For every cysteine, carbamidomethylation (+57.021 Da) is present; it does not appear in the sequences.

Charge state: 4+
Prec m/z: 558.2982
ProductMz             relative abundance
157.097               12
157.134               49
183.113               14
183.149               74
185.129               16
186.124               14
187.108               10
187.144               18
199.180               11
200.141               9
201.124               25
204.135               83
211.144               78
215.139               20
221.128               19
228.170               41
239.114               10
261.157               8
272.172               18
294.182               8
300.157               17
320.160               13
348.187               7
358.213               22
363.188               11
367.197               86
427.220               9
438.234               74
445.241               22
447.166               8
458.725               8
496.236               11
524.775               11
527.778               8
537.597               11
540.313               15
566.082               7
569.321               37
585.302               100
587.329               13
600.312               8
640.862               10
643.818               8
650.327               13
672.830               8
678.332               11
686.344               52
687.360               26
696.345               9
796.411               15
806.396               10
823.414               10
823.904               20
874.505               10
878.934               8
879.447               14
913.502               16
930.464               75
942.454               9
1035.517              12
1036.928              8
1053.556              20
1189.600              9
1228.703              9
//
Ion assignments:
* 204.14 = y2
* 367.20 = y3
* 438.23 = y4
* 585.30 = y5
* 686.34 = y6
* 672.83 = y12^2
* 228.17 = b2
* 640.86 = b12^2
* 186.12 = y2-H2O
* 187.11 = y2-NH3
* 1189.60 = y11-H2O
* 211.14 = b2-NH3
* 320.16 = int. TFA
* 358.21 = int. PLF
Sequences that fit: {"VKPLFPFGHGLSYTTFAYGK": "90%"}
Mods: none
Molecular formula: C110H156N24O26
Theoretical neutral mass: 2229.1623 Da
Intensity explained: 42%
Bonds covered: 8 of 19
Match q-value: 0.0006
Protein's organism: Flavobacterium johnsoniae
Precursor neutral mass: 2229.164 Da
Order not shown by the fragments: V1-K2, P3-G8, H9-S12, Y13-T14, G19-K20

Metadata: Biological source: Flavobacterium johnsoniae. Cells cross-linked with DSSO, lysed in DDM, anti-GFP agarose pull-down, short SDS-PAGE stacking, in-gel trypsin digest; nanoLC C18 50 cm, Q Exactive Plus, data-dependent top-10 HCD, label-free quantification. The sample: strain: CJ1827 (streptomycin-resistant derivative of ATCC 17061); material: cell lysate; medium: Casitone Yeast Extract (CYE); extract: anti-GFP co-immunoprecipitation after DSSO cross-linking. Proteins were proteolysed with trypsin. Which instrument? Q Exactive Plus. The software merged each recognised isotope cluster into one peak at charge 1.